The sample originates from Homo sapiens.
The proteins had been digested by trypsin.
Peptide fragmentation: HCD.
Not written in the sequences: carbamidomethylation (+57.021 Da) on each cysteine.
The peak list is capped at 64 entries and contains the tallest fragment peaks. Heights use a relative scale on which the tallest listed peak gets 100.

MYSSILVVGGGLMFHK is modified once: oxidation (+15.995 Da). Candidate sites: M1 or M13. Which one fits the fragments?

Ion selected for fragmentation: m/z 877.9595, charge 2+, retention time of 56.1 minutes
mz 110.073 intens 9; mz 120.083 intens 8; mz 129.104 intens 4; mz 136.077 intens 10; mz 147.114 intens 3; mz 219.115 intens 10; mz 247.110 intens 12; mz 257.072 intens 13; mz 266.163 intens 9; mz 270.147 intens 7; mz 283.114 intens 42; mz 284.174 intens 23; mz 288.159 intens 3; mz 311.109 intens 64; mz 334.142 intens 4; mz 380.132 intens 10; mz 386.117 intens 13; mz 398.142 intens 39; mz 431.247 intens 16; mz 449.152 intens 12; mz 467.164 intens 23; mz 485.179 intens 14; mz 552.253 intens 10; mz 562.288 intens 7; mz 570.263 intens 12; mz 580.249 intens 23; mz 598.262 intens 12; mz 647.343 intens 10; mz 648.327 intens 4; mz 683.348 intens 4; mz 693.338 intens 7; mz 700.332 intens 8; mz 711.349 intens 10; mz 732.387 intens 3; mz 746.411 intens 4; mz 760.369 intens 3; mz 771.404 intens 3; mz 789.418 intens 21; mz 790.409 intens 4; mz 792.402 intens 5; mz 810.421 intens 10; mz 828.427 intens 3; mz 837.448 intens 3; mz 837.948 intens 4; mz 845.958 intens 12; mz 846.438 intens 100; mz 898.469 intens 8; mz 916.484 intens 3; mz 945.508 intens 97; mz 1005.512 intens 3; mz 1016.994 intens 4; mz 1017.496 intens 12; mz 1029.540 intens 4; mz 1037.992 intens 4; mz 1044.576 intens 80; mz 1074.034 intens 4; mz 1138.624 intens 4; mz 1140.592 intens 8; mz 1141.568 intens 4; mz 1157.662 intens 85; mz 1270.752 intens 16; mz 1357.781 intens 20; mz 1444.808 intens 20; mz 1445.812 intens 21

The modification lies on M1, hence M(+15.99)YSSILVVGGGLMFHK. The signal assigned to y8 at 846.438, y9 at 945.508 and y11 at 1157.662 is compatible with M1 and not with M13.

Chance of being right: 0.99
Assignments: 147.114 -> y1 | 284.174 -> y2 | 431.247 -> y3 | 562.288 -> y4 | 732.387 -> y6 | 789.418 -> y7 | 846.438 -> y8 | 945.508 -> y9 | 1044.576 -> y10 | 1157.662 -> y11 | 1270.752 -> y12 | 1357.781 -> y13 | 1444.808 -> y14 | 311.109 -> b2 | 398.142 -> b3 | 485.179 -> b4 | 598.262 -> b5 | 711.349 -> b6 | 810.421 -> b7 | 129.104 -> y1-H2O | 266.163 -> y2-H2O | 247.110 -> b2-CH4SO | 334.142 -> b3-CH4SO | 380.132 -> b3-H2O | 467.164 -> b4-H2O | 580.249 -> b5-H2O | 647.343 -> b6-CH4SO | 693.338 -> b6-H2O | 792.402 -> b7-H2O | 1005.512 -> b10-H2O | 283.114 -> a2 | 570.263 -> a5 | 683.348 -> a6 | 845.958 -> p-CH4SO^2 | 270.147 -> internal SSI-H2O | 288.159 -> internal SSI | 110.073 -> imm. H | 120.083 -> imm. F | 136.077 -> imm. Y | 1445.812 -> y14+i